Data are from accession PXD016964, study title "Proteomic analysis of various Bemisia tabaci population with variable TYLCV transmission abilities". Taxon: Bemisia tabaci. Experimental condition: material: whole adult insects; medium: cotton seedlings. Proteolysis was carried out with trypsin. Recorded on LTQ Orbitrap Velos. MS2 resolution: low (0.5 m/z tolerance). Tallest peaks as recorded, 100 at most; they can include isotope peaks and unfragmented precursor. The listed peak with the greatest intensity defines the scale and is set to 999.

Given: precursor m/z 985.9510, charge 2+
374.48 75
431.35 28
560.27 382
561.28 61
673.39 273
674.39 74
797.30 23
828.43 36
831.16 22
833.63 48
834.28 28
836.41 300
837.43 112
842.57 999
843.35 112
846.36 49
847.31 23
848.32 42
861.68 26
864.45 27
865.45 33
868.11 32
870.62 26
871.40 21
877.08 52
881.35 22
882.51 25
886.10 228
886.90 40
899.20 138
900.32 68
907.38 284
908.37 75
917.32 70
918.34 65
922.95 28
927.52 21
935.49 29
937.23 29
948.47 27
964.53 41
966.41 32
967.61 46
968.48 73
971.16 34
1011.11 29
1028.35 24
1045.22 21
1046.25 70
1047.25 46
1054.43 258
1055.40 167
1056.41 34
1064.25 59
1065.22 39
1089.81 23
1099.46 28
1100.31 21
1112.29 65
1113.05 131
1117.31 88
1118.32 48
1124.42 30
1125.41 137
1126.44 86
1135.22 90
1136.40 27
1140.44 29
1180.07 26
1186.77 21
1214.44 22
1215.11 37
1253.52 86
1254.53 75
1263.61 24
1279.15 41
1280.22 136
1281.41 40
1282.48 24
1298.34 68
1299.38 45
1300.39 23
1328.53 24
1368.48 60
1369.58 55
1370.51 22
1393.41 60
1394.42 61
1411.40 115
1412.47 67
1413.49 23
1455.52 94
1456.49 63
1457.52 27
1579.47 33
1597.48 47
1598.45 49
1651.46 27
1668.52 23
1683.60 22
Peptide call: EASPMSDQAFAYIWAGAR (prob. 90%)
Modified residues: none | Elemental formula: C88H127N23O27S | Calculated mass: 1969.8992 Da | From protein: Uncharacterized protein (BEMITA_LOCUS1646, A0A9P0A118) | Organism: Bemisia tabaci | Precursor neutral mass: 1969.887 Da
Assigned peaks:
| m/z | ion |
|---|---|
| 842.57 | y15++ |
| 560.27 | y5 |
| 836.41 | y7 |
| 907.38 | y8 |
| 673.39 | y6 |
| 1054.43 | y9 |
| 886.10 | y16++ |
| 1055.40 | y9 isotope |
| 899.20 | b9-H2O |
| 1125.41 | y10 |
| 1411.40 | b13 |
| 837.43 | y7 isotope |
| 1455.52 | y13 |
| 1135.22 | b11 |
| 1117.31 | b11-H2O |
| 1126.44 | y10 isotope |
| 1253.52 | y11 |
| 908.37 | y8 isotope |
| 1254.53 | y11 isotope |
| 674.39 | y6 isotope |
| 917.32 | b9 |
| 1046.25 | b10-H2O |
| 1298.34 | b12 |
| 1412.47 | b13 isotope |
| 1456.49 | y13 isotope |
| 1394.42 | b13-NH3 |
| 561.28 | y5 isotope |
| 1368.48 | y12 |
| 1393.41 | b13-H2O |
| 1064.25 | b10 |
| 1369.58 | y12 isotope |
| 846.36 | b8 |
| 1598.45 | b14 isotope |
| 1597.48 | b14 |
| 1299.38 | b12 isotope |
| 1065.22 | b10 isotope |
| 1136.40 | b11 isotope |
| 1668.52 | b15 |
| 847.31 | b8 isotope |
| 1683.60 | y15 |